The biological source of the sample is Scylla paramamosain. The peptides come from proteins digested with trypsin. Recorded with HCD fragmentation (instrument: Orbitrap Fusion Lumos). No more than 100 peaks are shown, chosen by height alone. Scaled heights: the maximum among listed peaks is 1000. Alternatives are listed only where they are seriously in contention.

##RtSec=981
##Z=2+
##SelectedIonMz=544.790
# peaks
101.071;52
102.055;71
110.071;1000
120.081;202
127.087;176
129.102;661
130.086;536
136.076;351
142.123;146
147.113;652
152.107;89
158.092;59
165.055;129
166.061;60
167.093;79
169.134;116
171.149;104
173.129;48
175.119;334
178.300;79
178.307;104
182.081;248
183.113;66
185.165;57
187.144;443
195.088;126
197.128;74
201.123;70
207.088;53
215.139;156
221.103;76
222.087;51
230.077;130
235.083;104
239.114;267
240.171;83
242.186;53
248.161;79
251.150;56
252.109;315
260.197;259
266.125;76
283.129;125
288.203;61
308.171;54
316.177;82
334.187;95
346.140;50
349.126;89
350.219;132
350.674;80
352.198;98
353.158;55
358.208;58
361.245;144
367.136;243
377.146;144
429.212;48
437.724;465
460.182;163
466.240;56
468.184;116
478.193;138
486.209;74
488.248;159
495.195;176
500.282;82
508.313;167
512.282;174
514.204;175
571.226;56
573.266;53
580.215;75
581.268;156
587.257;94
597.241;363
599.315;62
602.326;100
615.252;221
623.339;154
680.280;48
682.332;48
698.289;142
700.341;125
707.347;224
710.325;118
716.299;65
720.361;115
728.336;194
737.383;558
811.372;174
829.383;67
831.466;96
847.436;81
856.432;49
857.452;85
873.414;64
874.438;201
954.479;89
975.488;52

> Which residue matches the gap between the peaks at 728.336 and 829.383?
The gap equals 101.047 and corresponds to threonine (T), which has a residue mass of 101.048.

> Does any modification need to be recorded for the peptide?
No, none.

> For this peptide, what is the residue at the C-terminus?
K (lysine).

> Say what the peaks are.
immonium H 110.07 | immonium F 120.08 | y1-H2O 129.10 | y1-NH3 130.09 | y1 147.11 | a2 187.14 | b2-H2O 197.13 | b2 215.14 | internal TH-H2O 221.10 | internal ND 230.08 | internal TH 239.11 | y2-H2O 242.19 | internal HN 252.11 | y2 260.20 | b3-H2O 334.19 | b3 352.20 | internal THN 353.16 | y3 361.25 | internal HND 367.14 | internal NDF 377.15 | y7-NH3(2+) 429.21 | y7(2+) 437.72 | b4 466.24 | internal THND 468.18 | internal NDFT 478.19 | y8(2+) 488.25 | y4 508.31 | internal HNDF 514.20 | b5 581.27 | y5 623.34 | a6 700.34 | b6-H2O 710.33 | y6-NH3 720.36 | b6 728.34 | y6 737.38 | b7-H2O 811.37 | b7 829.38 | y7-H2O 856.43 | y7 874.44 | y8 975.49

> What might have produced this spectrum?
LTHNDFTLK 0.99

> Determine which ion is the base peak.
The peak at m/z 110.071 comes from immonium H, that is, the immonium ion of histidine.

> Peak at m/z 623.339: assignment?
The annotation at m/z 623.339 is y5, which stands for the last 5 residues (DFTLK), charge 1+.

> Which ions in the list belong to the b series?
b2, b3, b4, b5, b6 and b7.

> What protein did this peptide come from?
Hemocyanin subunit 1 (A0A0U1ZVT9), residues 478 to 486.